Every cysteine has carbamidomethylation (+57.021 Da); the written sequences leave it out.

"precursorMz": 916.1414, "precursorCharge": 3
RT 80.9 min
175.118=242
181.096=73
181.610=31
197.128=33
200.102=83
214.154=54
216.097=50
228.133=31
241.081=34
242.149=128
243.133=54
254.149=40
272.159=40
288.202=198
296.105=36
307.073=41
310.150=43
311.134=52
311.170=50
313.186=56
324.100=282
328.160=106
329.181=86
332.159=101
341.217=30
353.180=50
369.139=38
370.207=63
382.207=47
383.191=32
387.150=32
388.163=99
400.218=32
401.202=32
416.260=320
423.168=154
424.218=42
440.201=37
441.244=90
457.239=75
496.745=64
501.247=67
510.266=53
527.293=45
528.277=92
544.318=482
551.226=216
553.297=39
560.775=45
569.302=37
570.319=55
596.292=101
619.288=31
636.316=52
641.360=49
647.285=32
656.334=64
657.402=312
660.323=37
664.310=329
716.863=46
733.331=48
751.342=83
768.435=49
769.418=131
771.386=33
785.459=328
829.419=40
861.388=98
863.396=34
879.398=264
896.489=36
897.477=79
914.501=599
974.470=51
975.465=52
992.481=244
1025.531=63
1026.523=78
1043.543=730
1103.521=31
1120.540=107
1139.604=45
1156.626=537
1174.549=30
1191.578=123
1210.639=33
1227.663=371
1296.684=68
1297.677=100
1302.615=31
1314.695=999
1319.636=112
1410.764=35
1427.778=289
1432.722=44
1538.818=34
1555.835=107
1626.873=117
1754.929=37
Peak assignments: 175.12 is y1, 200.10 is int. QA, 214.15 is int. QL-CO, 216.10 is int. SQ, 228.13 is int. VQ, 242.15 is int. QL, 243.13 is int. LE, 254.15 is int. ISA-H2O, 272.16 is int. ISA, 288.20 is y2, 296.11 is a2, 311.17 is int. QLS-H2O, 313.19 is int. IQA, 324.10 is b2, 328.16 is int. QAQ, 329.18 is int. QLS, 341.22 is int. VQL, 369.14 is int. EEQ-H2O, 370.21 is int. QIQ, 387.15 is int. EEQ, 388.16 is int. CVQ, 400.22 is int. AQIS, 401.20 is int. SALE, 416.26 is y3, 423.17 is b3, 441.24 is int. QIQA, 457.24 is int. QLSQ, 501.25 is int. CVQL, 527.29 is y4-NH3, 544.32 is y4, 551.23 is b4, 636.32 is a5, 647.29 is b5-NH3, 657.40 is y5, 664.31 is b5, 733.33 is b6-H2O, 751.34 is b6, 768.44 is y6-NH3, 769.42 is y13-H2O 2+, 785.46 is y6, 861.39 is b7-H2O, 879.40 is b7, 896.49 is y7-H2O, 897.48 is y7-NH3, 914.50 is y7, 974.47 is b8-H2O, 975.47 is b8-H2O iso1, 992.48 is b8, 1025.53 is y8-H2O, 1026.52 is y8-NH3, 1043.54 is y8, 1103.52 is b9-NH3, 1120.54 is b9, 1139.60 is y9-NH3, 1156.63 is y9, 1174.55 is b10-NH3, 1191.58 is b10, 1210.64 is y10-NH3, 1227.66 is y10, 1296.68 is y11-H2O, 1297.68 is y11-NH3, 1302.62 is b11-NH3, 1314.70 is y11, 1319.64 is b11, 1410.76 is y12-NH3, 1427.78 is y12, 1432.72 is b12, 1538.82 is y13-NH3, 1555.84 is y13, 1626.87 is y14, 1754.93 is y15
Interpretation: YCVQLSQIQAQISALEEQLQQIR (confidence 0.99)
Modified residues: only the fixed ones; Theoretical neutral mass: 2745.4120 Da; Precursor mass error: -3.5 ppm; Matched intensity: 88%; Backbone bonds with an ion: 21 of 22; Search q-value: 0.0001; From protein: Keratin, type I cytoskeletal 10 (KRT10, P13645); Measured neutral mass: 2745.402 Da

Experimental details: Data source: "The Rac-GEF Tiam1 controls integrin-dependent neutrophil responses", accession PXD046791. Sample origin: Mus musculus. The sample: material: neutrophils; treatment: fMLP; bait GST-Rac1-G15A; extract: GST-Rac1-G15A pull-down, high-pH reversed-phase fractions. Enzyme: trypsin. Peptides were fragmented with HCD and the spectra were recorded on Orbitrap Fusion Lumos.